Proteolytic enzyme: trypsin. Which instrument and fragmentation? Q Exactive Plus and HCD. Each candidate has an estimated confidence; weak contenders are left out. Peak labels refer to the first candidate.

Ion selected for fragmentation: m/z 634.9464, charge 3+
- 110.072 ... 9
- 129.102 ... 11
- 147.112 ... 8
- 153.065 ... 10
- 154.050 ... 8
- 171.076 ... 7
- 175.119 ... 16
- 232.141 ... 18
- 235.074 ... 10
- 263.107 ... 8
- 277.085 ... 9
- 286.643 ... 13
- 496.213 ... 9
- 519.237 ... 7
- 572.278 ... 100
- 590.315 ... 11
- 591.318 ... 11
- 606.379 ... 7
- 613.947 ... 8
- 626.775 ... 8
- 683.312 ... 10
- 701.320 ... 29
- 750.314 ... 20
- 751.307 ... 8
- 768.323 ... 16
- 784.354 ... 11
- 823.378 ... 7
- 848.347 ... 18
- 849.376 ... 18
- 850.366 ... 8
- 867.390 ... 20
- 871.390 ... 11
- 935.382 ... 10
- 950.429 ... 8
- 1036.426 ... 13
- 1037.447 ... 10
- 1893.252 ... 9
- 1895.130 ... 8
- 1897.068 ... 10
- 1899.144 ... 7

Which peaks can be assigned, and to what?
{"immonium H": 110.072, "y1": 175.119, "y2": 232.141, "SM[Oxidation] internal": 235.074, "M[Oxidation]E internal": 277.085, "y5 2+": 286.643, "b5": 496.213, "b11-H2O 2+": 519.237, "y5": 572.278, "y6-H2O": 683.312, "y6": 701.320, "b8-H2O": 750.314, "b8-NH3": 751.307, "b8": 768.323, "y7-CH4SO": 784.354, "y7": 848.347, "b9-H2O": 849.376, "b9-NH3": 850.366, "b9": 867.390, "y8-CH4SO": 871.390, "y8": 935.382, "b10-H2O": 950.429, "y9": 1036.426, "b11-H2O": 1037.447}

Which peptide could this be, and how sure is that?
{"DGSVHNGTVTSM[Oxidation]EPNEGR": "99%"}

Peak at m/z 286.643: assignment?
The peak at m/z 286.643 is y5 2+: the last 5 residues (PNEGR), charge 2+.

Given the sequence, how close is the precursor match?
The deviation from the calculated m/z of 634.9464 is 0.0 ppm.

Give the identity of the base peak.
m/z 572.278 corresponds to y5, i.e. the last 5 residues (PNEGR), charge 1+.